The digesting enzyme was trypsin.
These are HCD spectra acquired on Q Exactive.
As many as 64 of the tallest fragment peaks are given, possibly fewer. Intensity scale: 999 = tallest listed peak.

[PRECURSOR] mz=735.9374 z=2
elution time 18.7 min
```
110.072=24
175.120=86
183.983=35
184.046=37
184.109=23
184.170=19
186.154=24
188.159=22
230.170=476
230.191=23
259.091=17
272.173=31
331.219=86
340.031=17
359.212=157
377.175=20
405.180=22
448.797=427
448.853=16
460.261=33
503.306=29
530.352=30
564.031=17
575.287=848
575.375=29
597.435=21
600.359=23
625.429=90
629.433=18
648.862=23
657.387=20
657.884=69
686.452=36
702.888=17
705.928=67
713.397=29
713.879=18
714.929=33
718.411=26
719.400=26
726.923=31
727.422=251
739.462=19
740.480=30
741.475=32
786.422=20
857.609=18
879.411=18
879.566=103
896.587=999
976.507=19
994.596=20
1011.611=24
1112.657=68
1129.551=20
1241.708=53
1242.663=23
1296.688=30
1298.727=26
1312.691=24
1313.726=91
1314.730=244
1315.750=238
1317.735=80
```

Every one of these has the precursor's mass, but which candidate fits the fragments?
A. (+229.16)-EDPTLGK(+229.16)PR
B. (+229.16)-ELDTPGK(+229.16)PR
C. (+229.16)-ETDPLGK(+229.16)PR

C, i.e. (+229.16)-ETDPLGK(+229.16)PR. Matched b and y ion counts: 7 for A, 7 for B and 12 for C.

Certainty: 99%
What each peak is:
175.12	y1
272.17	y2
629.43	y3
686.45	y4
896.59	y6
448.80	y6++
1011.61	y7
1112.66	y8
359.21	b1
460.26	b2
575.29	b3
600.36	b7++
879.57	y6-NH3
994.60	y7-NH3
331.22	a1
726.92	p-H2O++
727.42	p-NH3++
230.17	intact tag